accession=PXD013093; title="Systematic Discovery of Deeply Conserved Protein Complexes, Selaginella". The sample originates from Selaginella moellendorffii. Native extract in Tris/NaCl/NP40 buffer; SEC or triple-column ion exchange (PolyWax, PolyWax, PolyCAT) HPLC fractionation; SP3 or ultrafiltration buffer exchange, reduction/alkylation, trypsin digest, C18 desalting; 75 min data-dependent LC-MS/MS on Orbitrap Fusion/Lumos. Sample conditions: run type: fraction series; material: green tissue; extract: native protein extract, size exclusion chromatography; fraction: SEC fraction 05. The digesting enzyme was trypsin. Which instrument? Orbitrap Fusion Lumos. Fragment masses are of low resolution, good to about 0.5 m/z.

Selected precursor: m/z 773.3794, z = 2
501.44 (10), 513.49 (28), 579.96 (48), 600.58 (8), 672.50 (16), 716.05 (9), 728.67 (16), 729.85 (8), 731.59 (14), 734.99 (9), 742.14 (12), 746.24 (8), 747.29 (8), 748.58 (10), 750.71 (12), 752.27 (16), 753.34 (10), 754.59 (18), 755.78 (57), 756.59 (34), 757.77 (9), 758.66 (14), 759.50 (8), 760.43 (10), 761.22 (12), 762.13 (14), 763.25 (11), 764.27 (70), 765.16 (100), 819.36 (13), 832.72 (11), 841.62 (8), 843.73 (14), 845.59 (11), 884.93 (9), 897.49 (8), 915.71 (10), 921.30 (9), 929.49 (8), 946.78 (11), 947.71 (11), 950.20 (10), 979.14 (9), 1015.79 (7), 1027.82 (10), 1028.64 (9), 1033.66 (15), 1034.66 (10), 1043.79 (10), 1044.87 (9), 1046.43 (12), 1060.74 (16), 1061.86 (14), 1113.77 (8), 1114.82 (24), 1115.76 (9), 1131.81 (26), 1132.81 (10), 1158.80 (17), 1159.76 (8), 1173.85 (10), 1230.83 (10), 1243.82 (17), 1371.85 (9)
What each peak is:
764.27	parent-H2O++
897.49	y8-H2O
Peptide call: RSEEEQLIEEAGR
ID confidence: 0.80
Observed mass: 1544.744 Da